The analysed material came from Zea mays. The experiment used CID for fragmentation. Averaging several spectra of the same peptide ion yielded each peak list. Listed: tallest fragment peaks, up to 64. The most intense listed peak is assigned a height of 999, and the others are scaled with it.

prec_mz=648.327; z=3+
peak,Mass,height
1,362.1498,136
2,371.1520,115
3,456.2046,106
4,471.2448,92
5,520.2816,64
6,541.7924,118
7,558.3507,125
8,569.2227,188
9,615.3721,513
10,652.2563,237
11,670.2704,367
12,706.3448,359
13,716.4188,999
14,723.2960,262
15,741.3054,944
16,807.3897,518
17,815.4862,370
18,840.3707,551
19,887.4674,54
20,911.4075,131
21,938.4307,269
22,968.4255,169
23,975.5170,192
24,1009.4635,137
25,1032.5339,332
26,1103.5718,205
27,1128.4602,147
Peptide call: HDTTNTAVAGC[Carbamidomethyl]VTGGALAVK
Estimated probability: 99%
Molecular formula: C80H135N25O29S
Monoisotopic mass: 1941.9578 Da
Share of listed intensity explained: 79%
Order taken from the database: H1-N5, G15-K20
Ions assigned:
558.3507	y_6
615.3721	y_7 +G
716.4188	y_8 +T
815.4862	y_9 +V
975.5170	y_10 +C[Carbamidomethyl]
1032.5339	y_11 +G
1103.5718	y_12 +A
569.2227	b_5
670.2704	b_6 +T
741.3054	b_7 +A
371.1520	b_7^2
840.3707	b_8 +V
911.4075	b_9 +A
456.2046	b_9^2
968.4255	b_10 +G
1128.4602	b_11 +C[Carbamidomethyl]
652.2563	b_6-H2O
723.2960	b_7-H2O
362.1498	b_7-H2O^2